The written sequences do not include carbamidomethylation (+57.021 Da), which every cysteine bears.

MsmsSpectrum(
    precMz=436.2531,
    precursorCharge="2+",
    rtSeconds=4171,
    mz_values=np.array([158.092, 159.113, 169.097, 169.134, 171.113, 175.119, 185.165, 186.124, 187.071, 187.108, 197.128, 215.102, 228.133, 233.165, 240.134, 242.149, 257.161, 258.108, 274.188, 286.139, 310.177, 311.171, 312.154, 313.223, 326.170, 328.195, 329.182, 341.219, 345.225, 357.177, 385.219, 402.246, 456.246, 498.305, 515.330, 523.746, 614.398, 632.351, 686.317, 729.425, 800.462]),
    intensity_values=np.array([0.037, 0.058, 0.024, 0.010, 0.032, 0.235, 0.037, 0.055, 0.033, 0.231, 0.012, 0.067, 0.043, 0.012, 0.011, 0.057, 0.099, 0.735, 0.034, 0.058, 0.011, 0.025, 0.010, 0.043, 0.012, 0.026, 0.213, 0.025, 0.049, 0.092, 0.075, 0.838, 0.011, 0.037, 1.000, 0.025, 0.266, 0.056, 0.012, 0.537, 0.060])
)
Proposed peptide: AADVIGAVR (prob. 99%)
Elemental formula: C37H66N12O12; Calculated mass: 870.4923 Da; Error: -0.8 ppm; Backbone bonds with an ion: 8 of 8; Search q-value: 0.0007; Neutral mass: 870.492 Da; Order not fixed by the main ion series: none
Labelled peaks: 158.092 = y_1-17, 171.113 = internal IG, 175.119 = y_1, 187.071 = internal AD, 187.108 = internal DV-28, 215.102 = internal DV, 228.133 = internal GAV, 242.149 = internal IGA, 257.161 = y_2-17, 258.108 = b_3, 274.188 = y_2, 286.139 = internal ADV, 328.195 = y_3-17, 329.182 = a_4, 341.219 = internal VIGA, 345.225 = y_3, 357.177 = b_4, 385.219 = y_4-17, 402.246 = y_4, 498.305 = y_5-17, 515.330 = y_5, 614.398 = y_6, 729.425 = y_7, 800.462 = y_8

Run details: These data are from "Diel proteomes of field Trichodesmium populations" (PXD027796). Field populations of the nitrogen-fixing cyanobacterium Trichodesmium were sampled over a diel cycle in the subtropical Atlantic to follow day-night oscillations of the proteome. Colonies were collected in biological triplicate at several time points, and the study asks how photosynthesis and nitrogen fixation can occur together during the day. Recorded for this sample: organism: Trichodesmium; material: colonies of mixed morphology; setting: open ocean surface, subtropical Atlantic; extract: SDS protein extract, tryptic digest. Protein digestion was performed with trypsin. The instrument was Q Exactive HF.